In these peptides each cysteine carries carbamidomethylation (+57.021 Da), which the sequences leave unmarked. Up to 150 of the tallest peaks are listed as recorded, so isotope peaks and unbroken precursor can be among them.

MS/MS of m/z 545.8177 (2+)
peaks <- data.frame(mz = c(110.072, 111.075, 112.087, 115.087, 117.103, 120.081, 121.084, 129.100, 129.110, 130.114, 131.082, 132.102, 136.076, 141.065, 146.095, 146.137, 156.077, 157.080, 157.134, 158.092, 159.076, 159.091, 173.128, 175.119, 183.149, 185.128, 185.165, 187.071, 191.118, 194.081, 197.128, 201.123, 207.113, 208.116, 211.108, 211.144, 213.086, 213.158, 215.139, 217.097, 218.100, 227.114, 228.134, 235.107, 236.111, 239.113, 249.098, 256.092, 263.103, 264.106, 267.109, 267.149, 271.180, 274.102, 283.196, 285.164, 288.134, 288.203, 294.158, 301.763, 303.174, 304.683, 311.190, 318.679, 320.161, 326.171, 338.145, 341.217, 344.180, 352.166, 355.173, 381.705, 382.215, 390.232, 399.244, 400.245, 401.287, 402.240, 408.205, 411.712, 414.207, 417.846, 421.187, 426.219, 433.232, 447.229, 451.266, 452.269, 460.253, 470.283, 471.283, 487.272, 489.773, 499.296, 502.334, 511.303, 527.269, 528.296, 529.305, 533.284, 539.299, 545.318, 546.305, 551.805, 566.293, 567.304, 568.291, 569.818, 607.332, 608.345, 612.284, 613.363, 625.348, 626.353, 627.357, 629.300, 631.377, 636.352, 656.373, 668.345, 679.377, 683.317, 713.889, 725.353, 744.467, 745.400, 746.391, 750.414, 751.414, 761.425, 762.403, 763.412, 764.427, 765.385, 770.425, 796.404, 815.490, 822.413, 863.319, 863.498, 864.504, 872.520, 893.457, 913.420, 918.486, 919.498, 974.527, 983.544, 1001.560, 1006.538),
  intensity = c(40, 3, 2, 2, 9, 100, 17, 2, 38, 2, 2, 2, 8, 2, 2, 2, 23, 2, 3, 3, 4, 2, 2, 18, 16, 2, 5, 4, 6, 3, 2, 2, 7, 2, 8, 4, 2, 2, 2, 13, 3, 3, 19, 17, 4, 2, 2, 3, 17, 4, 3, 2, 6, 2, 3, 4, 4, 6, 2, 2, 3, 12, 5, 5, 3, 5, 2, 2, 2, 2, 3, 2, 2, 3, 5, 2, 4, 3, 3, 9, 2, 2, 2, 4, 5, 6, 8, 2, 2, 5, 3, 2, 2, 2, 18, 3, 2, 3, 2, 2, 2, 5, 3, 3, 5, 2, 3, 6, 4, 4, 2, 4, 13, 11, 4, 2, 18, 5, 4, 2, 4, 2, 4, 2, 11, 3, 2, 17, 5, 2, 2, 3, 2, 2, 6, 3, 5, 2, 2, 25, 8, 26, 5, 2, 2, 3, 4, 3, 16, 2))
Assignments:
- 863.498: y7
- 228.134: b2
- 175.119: y1
- 750.414: y6
- 864.504: y7 iso1
- 451.266: y3
- 136.076: Imm-Y
- 211.108: b2-NH3
- 288.203: y2
- 271.180: y2-NH3
- 751.414: y6 iso1
- 566.293: y4
- 679.377: y5
- 974.527: y8-NH3
- 158.092: y1-NH3
- 487.272: y8-H2O(2+)
- 452.269: y3 iso1
- 112.087: Imm-R-NH3
- 341.217: b3
Top hit: VQIALDYLR (confidence 0.99)
Modified residues: none
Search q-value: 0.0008
Protein's organism: Homo sapiens
Measured neutral mass: 1089.621 Da

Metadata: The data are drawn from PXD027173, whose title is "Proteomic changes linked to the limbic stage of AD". The sample originates from Homo sapiens. Sample details: material: brain tissue, entorhinal cortex; clinical group: Alzheimer's disease (Braak stage III-IV); extract: NAS-d3 chemical acetylation, unenriched peptides (global proteome and acetylome). Digest: trypsin. MS instrument: Q Exactive HF | fragmentation: HCD.